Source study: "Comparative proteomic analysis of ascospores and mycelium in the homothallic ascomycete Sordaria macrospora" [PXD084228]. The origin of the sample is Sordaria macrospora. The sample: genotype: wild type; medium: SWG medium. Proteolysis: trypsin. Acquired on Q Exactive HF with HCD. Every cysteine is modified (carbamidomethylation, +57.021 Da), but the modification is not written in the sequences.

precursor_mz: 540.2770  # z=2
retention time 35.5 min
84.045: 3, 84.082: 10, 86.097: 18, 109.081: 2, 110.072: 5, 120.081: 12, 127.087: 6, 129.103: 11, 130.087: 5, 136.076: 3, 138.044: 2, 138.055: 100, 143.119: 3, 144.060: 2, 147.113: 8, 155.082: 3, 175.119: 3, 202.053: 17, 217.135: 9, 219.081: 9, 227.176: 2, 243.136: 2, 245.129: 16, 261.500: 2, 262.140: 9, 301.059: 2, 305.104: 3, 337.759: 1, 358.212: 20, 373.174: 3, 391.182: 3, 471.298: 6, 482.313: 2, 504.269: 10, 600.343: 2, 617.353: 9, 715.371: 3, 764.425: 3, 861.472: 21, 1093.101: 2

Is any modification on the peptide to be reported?
Reportable modification: yes; oxidation on M2.

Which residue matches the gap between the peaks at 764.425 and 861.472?
Delta = 97.047; match: proline (P) (residue mass 97.053).

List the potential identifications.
{"AM(ox)PFLLEDK": 0.99}

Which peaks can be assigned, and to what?
imm(E-H2O) at 84.045; imm(K-NH3) at 84.082; imm(L/I) at 86.097; imm(F) at 120.081; y1-H2O at 129.103; y1-NH3 at 130.087; y1 at 147.113; b2-CH4SO at 155.082; b2 at 219.081; y2 at 262.140; internal PFL at 358.212; y3-H2O at 373.174; y3 at 391.182; internal PFLL at 471.298; y4 at 504.269; internal PFLLE at 600.343; y5 at 617.353; internal PFLLED at 715.371; y6 at 764.425; y7 at 861.472

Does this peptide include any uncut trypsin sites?
None.